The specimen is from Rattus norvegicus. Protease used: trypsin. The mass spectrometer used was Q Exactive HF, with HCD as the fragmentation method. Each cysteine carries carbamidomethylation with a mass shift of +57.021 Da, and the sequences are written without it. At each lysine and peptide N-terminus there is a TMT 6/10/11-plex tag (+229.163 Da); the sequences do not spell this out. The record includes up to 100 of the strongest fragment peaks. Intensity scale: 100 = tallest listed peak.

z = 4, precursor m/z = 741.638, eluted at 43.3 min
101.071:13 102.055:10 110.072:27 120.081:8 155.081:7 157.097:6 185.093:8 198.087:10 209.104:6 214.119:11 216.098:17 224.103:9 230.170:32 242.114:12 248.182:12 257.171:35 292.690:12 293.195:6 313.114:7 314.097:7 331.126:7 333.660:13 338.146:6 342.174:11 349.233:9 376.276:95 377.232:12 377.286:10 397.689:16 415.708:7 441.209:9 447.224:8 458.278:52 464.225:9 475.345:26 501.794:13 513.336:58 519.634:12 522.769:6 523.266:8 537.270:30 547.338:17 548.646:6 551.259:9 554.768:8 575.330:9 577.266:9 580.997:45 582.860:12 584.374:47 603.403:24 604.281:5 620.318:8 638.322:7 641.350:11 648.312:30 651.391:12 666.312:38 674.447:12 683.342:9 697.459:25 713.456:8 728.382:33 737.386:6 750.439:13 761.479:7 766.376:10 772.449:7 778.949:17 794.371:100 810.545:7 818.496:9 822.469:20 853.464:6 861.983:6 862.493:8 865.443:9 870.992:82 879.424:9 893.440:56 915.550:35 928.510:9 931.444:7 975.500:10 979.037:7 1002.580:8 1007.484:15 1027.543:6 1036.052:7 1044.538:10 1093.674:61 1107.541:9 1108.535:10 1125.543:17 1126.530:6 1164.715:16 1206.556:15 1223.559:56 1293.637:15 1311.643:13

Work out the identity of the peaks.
{"376.276": "y1", "513.336": "y2", "257.171": "y2++", "584.374": "y3", "292.690": "y3++", "697.459": "y4", "349.233": "y4++", "810.545": "y5", "1093.674": "y7", "547.338": "y7++", "1164.715": "y8", "582.860": "y8++", "651.391": "y9++", "750.439": "y11++", "778.949": "y12++", "519.634": "y12+++", "822.469": "y13++", "548.646": "y13+++", "870.992": "y14++", "580.997": "y14+++", "928.510": "y15++", "979.037": "y16++", "1036.052": "y17++", "537.270": "b2", "666.312": "b3", "794.371": "b4", "893.440": "b5", "1007.484": "b6", "1108.535": "b7", "1223.559": "b8", "861.983": "y14-H2O++", "1027.543": "y17-NH3++", "638.322": "a3", "766.376": "a4", "865.443": "a5", "737.386": "precursor-NH3++++", "155.081": "internal-GP", "157.097": "internal-PS-CO", "185.093": "internal-PS", "198.087": "internal-NT-H2O", "209.104": "internal-HA", "214.119": "internal-VN", "216.098": "internal-NT", "224.103": "internal-PSG-H2O", "242.114": "internal-PSG", "313.114": "internal-NTD-H2O", "331.126": "internal-NTD", "101.071": "imm. Q", "102.055": "imm. E", "110.072": "imm. H", "120.081": "imm. F", "230.170": "tag ion"}

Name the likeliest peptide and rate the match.
FCEQVNTDPSGPTHAPWLLAHK - 99%

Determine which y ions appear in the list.
y1, y2, y3, y4, y5, y7, y8, y9, y11, y12, y13, y14, y15, y16 and y17.

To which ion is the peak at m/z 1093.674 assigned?
The m/z 1093.674 peak is y7, meaning the last 7 residues (PWLLAHK), charge 1+.

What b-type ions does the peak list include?
b2, b3, b4, b5, b6, b7 and b8.